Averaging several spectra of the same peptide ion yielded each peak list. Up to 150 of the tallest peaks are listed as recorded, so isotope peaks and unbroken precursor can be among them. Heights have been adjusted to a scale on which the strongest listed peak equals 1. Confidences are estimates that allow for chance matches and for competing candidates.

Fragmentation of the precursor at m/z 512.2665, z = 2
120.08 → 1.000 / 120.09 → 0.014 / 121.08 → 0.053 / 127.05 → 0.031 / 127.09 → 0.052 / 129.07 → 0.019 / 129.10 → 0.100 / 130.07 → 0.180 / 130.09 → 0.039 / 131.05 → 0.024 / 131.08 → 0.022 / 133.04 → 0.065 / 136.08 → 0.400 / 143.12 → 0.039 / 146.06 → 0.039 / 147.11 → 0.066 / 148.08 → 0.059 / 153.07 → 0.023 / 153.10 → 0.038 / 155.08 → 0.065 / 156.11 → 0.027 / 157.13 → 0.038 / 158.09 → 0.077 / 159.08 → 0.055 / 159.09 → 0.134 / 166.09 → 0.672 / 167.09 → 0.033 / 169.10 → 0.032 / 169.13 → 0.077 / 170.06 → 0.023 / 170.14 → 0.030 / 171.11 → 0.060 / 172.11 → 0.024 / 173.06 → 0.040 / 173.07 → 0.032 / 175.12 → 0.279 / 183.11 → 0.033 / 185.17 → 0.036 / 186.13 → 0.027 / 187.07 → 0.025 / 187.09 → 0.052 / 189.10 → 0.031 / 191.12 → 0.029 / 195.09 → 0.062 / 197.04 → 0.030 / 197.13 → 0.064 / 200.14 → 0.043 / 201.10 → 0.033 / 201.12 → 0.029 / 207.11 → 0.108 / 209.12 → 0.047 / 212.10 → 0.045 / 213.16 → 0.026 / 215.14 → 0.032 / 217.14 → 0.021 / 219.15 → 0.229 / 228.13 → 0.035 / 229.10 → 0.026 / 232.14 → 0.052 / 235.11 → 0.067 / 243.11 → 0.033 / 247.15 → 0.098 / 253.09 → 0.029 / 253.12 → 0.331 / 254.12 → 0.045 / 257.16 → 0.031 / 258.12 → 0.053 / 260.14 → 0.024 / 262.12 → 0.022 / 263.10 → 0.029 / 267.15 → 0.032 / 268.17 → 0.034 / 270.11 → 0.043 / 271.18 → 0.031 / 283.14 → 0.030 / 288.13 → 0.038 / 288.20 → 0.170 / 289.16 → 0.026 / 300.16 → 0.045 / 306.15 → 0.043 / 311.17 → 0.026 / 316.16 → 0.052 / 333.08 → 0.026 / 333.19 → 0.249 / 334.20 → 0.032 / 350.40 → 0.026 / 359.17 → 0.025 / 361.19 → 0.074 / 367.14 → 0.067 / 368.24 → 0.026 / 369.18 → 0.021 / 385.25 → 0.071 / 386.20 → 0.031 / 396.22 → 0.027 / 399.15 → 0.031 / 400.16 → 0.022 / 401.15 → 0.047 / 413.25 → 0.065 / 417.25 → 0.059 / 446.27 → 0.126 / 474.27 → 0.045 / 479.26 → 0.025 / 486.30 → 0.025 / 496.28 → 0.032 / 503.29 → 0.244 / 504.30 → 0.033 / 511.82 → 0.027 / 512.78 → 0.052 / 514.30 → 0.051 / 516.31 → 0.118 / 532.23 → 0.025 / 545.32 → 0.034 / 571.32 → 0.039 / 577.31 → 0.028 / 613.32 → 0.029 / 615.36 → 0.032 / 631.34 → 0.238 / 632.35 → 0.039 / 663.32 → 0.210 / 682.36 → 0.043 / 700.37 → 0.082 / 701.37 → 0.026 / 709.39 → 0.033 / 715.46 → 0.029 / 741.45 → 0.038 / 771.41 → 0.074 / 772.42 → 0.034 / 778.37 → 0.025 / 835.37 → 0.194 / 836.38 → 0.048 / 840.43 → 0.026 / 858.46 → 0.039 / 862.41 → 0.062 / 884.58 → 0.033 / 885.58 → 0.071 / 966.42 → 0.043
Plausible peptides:
  KGNITWASF: firm, 99%
PTMs: none
Calculated mass: 1022.5185 Da
Explained intensity: 33%
Bond coverage: 7 of 8
Order not shown by the fragments: K1-G2
Peak identities: 166.09 y_1, 253.12 y_2, 186.13 b_2, 300.16 b_3, 413.25 b_4, 514.30 b_5, 700.37 b_6, 771.41 b_7, 386.20 b_7++, 858.46 b_8, 148.08 y_1-H2O, 235.11 y_2-H2O, 306.15 y_3-H2O, 169.10 b_2-NH3, 283.14 b_3-NH3, 396.22 b_4-NH3, 496.28 b_5-H2O, 682.36 b_6-H2O, 840.43 b_8-H2O, 385.25 a_4, 486.30 a_5, 359.17 internal TWA, 120.08 imm. F, 159.09 imm. W, 121.08 imm. F isotope, 167.09 y_1 isotope, 254.12 y_2 isotope, 701.37 b_6 isotope, 772.42 b_7 isotope

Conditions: Sampled organism(s): Escherichia coli. The method of fragmentation was HCD.